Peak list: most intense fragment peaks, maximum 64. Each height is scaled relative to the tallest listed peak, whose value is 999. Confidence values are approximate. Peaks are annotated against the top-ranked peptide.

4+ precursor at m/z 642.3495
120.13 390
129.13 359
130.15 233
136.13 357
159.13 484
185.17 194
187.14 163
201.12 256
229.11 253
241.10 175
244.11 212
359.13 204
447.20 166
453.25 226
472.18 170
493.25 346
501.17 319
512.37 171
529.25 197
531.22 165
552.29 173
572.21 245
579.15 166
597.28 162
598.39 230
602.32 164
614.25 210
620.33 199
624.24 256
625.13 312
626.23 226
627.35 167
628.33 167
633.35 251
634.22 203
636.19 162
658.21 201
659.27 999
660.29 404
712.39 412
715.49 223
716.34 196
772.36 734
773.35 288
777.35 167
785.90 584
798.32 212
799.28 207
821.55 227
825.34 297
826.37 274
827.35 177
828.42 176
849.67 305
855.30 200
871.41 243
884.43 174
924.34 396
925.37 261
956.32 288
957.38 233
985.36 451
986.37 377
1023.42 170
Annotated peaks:
447.20,y4
659.27,y6 +PD
772.36,y7 +I
871.41,y8 +V
985.36,y9 +N
493.25,y9²⁺
658.21,y12²⁺ +C[Carbamidomethyl]GI
624.24,y18³⁺
472.18,b4
825.34,b8
924.34,b9 +V
1023.42,b10 +V
512.37,b10²⁺
572.21,a5
359.13,b3 or y3-NH3
159.13,immonium W
660.29,y6 M+1
773.35,y7 M+1
925.37,b9 M+1
Candidate peptides: {"GDWIKPGAVVIDC[Carbamidomethyl]GINVIPDATKK": "very strong, 99%"}
Modified residues: carbamidomethylation on C13
Elemental formula: C115H188N30O34S
Calculated mass: 2565.3625 Da
Precursor error: +2.5 ppm
Bonds covered: 11 of 23
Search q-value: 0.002
Source protein: C-1-tetrahydrofolate synthase, cytoplasmic (A0A913XLH5)
Location: 226-249
Protein's organism: Exaiptasia diaphana
Residues whose order the peaks leave open: G1-I4, K5-P6, G7-A8, I11-D12, C13-I15, P19-D20, A21-K24

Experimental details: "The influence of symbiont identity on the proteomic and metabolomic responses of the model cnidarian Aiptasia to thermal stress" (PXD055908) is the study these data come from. Source organism: Exaiptasia diaphana. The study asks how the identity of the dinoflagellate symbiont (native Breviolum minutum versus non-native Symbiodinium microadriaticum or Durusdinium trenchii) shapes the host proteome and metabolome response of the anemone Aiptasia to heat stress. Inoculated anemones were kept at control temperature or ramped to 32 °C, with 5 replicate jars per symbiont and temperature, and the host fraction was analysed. Sample details: material: host tissue fraction (symbionts removed). The protease here was trypsin. MS/MS on Orbitrap Fusion Lumos, fragmentation by HCD. Fragment tolerance: 0.5 m/z.